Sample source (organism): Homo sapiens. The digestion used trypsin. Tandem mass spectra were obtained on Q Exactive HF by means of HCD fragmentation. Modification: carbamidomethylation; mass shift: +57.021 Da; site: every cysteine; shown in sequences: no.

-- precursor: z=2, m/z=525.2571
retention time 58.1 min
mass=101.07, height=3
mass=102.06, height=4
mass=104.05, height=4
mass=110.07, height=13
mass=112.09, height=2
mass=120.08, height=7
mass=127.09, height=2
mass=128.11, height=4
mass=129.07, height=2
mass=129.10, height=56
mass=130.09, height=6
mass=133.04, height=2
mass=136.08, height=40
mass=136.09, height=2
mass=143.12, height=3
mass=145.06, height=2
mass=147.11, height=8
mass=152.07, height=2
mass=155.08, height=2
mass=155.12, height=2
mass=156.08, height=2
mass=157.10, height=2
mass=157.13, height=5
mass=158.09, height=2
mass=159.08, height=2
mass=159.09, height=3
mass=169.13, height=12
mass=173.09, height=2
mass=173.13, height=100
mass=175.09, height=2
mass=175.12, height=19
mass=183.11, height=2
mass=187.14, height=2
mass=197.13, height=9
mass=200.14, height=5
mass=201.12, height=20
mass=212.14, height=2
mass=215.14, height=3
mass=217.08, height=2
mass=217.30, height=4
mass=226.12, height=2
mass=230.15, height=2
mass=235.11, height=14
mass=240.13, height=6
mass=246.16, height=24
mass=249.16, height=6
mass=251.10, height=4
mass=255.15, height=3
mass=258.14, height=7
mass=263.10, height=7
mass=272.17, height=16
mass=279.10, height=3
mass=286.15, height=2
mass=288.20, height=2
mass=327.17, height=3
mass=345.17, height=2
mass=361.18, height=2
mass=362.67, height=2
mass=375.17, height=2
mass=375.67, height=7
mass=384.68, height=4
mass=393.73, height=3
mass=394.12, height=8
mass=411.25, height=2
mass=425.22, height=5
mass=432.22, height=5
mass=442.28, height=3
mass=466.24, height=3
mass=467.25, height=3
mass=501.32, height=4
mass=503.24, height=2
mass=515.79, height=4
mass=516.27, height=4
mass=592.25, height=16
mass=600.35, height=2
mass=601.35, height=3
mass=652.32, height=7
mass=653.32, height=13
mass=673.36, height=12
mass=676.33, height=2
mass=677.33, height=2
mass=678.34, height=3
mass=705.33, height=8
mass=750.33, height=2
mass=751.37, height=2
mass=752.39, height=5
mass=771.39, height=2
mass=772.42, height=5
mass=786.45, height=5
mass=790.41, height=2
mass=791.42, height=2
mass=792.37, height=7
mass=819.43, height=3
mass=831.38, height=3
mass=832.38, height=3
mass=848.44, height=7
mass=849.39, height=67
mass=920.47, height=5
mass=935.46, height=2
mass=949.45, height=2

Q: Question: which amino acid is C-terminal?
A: R = arginine.

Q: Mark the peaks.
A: 175.12: y1 +R, 246.16: y2 +A, 361.18: y3 +D, 432.22: y4 +A, 592.25: y5 +C, 705.33: y6 +L, 792.37: y7 +S, 849.39: y8 +G, 201.12: b2 +SI, 258.14: b3 +G, 158.09: y1-17, 831.38: y8-18, 183.11: b2-18, 240.13: b3-18, 327.17: b4-18, 173.13: a2, 230.15: a3, 145.06: int. GS, 112.09: imm(R-17), 133.04: imm(C(cam))

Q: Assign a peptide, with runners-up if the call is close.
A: SIGSLCADAR - 99%

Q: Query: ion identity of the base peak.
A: The peak at m/z 173.13 comes from a2, that is, the first 2 residues (SI), charge 1+, minus CO.